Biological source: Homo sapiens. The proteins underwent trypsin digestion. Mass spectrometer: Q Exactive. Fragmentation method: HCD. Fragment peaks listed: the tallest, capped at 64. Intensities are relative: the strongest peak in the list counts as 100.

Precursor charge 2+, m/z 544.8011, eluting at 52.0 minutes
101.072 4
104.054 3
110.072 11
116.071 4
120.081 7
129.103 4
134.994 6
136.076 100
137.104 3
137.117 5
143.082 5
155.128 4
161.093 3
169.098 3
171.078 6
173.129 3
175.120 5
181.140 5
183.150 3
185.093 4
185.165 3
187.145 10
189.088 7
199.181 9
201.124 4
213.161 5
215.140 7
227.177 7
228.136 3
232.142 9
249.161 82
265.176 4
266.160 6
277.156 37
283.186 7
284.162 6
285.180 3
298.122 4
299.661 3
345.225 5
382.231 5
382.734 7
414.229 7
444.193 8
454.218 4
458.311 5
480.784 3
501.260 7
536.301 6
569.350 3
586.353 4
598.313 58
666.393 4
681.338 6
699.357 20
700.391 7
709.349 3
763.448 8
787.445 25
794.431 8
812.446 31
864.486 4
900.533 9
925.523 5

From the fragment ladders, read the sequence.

The precursor m/z of 544.8011 at charge 2+ translates to a neutral mass of 1087.588 Da.

y series read C-terminus first; origin at water plus a proton (19.018):
y1 155.128: +136.110 = K(+8.01)
y2 283.186: +128.058 = Q
y3 414.229: +131.043 = M
y4 501.260: +87.031 = S
y5 598.313: +97.053 = P
y6 699.357: +101.044 = T
y7 812.446: +113.089 = L/I
y8 925.523: +113.077 = L/I
The whole peptide (MH+) lies 163.07 above the last y ion, matching Y

The assignment is YLLTPSMQK(+8), and calculation gives its mass as 1087.583 Da. The mass differences alone cannot distinguish L from I.

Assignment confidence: confident, 99%
Annotation:
101.072	immonium Q
104.054	immonium M
136.076	immonium Y
137.117	y1-H2O
155.128	y1
185.093	internal PS
187.145	internal LT-CO
199.181	internal LL-CO
215.140	internal LT
227.177	internal LL
249.161	a2
265.176	y2-H2O
266.160	y2-NH3
277.156	b2
283.186	y2
299.661	y5++
414.229	y3
444.193	internal PSMQ
501.260	y4
598.313	y5
699.357	y6
794.431	y7-H2O
812.446	y7
925.523	y8